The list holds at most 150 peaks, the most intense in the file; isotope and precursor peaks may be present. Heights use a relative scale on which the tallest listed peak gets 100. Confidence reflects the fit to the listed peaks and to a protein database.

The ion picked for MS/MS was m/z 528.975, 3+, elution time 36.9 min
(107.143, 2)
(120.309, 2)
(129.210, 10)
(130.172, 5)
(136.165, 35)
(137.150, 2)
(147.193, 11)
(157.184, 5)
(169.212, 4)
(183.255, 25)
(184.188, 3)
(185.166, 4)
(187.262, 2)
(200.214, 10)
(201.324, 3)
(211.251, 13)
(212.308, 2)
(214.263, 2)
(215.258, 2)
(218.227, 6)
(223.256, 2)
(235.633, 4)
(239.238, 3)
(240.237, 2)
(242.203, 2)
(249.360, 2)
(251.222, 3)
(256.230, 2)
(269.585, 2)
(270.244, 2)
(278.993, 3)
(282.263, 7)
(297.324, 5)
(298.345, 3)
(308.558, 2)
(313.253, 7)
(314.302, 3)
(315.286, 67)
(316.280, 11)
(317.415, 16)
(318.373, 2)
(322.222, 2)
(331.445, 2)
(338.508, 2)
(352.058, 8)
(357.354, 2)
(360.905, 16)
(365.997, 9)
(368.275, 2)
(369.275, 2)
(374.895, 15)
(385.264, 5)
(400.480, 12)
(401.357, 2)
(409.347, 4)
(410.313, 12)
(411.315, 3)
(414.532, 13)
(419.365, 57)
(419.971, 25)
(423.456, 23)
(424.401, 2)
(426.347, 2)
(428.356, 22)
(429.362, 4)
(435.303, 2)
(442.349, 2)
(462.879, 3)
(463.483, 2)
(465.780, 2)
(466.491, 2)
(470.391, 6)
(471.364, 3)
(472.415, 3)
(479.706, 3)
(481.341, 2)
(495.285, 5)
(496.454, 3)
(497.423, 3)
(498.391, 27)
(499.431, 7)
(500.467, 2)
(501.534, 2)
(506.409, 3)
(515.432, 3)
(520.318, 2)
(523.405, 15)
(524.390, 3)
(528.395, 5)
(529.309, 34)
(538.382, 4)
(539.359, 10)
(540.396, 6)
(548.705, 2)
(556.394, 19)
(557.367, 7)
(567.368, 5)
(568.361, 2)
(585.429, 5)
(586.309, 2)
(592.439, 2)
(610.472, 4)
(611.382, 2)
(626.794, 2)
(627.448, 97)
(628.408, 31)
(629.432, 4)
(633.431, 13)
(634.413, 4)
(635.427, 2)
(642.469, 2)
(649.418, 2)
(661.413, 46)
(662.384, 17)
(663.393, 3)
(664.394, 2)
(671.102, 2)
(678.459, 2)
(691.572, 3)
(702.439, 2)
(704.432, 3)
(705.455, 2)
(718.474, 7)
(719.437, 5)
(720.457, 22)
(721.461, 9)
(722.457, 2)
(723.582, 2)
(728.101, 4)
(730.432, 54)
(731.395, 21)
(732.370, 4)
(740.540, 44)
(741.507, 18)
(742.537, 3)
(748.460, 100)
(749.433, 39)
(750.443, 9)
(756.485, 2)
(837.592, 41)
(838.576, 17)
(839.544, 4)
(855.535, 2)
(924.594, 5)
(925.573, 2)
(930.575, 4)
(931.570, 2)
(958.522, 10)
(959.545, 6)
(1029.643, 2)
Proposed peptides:
  VRELYSPLAQLPAK (0.60)
Measured neutral mass: 1583.903 Da
Annotation:
ion	m/z
b8	958.522

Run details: Fragmentation mode: HCD. Material: synthetic peptides.